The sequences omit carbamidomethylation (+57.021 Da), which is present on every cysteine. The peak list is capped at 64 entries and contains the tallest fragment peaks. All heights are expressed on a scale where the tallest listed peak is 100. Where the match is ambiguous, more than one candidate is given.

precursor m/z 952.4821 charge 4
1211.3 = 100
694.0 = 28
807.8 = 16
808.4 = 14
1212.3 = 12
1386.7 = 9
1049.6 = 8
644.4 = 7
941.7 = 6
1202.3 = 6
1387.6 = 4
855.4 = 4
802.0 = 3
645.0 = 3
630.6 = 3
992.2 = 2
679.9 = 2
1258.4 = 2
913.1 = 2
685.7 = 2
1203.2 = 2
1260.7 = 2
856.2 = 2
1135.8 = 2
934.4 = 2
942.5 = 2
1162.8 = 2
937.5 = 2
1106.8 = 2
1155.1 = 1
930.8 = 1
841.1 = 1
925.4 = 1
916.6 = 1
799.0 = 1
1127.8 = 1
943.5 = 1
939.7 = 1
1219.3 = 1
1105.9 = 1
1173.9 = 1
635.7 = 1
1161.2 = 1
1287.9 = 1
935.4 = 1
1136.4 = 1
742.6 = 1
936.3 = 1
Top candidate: AGQAVDDFIEKLVPLLDTGDIIIDGGNSEYRDTTR [90%]
Mods: none | Formula: C165H264N44O59 | Theoretical neutral mass: 3805.9010 Da | Share of listed intensity explained: 64% | Bonds covered: 3 of 34 | Species: Mus musculus | Order not fixed by the main ion series: A1-L12, P14-T18, G19-R35
Assigned peaks: 644.4 = b12 2+, 694.0 = b13 2+, 807.8 = y22 3+, 941.7 = y17 2+, 1202.3 = y22-H2O 2+, 1211.3 = y22 2+, 1386.7 = b13, 1387.6 = b13 iso1

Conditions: Biological source: Mus musculus. Experimental condition: run type: fraction series; material: bone marrow-derived macrophage conditioned medium; medium: serum-free medium; time: 24 hours culture; extract: SDS-PAGE gel slices, in-gel trypsin digest. Enzyme used for proteolysis: trypsin. The mass spectrometer was LTQ Orbitrap. Fragment m/z values are accurate only to about 0.5.